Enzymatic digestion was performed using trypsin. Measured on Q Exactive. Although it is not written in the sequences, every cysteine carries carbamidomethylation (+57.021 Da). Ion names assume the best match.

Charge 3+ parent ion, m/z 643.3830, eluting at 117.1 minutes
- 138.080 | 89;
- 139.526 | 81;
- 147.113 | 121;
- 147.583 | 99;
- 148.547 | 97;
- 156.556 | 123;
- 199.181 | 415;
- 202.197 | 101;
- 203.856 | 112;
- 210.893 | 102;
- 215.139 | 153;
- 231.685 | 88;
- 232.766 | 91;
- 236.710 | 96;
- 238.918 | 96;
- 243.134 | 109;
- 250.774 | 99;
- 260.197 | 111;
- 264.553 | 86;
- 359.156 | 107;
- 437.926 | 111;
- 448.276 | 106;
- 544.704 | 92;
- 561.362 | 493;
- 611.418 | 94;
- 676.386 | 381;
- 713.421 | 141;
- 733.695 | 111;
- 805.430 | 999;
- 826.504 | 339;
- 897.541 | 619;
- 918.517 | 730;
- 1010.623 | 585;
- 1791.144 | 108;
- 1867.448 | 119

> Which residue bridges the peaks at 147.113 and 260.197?
Here the gap is 113.084, a match for leucine or isoleucine (L/I) with its residue mass of 113.084.

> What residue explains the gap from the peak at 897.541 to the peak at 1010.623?
Delta = 113.082; match: leucine or isoleucine (L/I) (residue mass 113.084).

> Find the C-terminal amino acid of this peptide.
Lysine, symbol K.

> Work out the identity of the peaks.
147.113 (y_1 +K), 260.197 (y_2 +L), 448.276 (y_4 +ST), 561.362 (y_5 +L), 676.386 (y_6 +D), 805.430 (y_7 +E), 918.517 (y_8 +I), 713.421 (b_6), 826.504 (b_7 +L), 897.541 (b_8 +A), 1010.623 (b_9 +L), 215.139 (internal-TL), 243.134 (internal-IE), 359.156 (internal-QET)

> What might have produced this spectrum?
KLLQETLALIEDLSTLK [99%]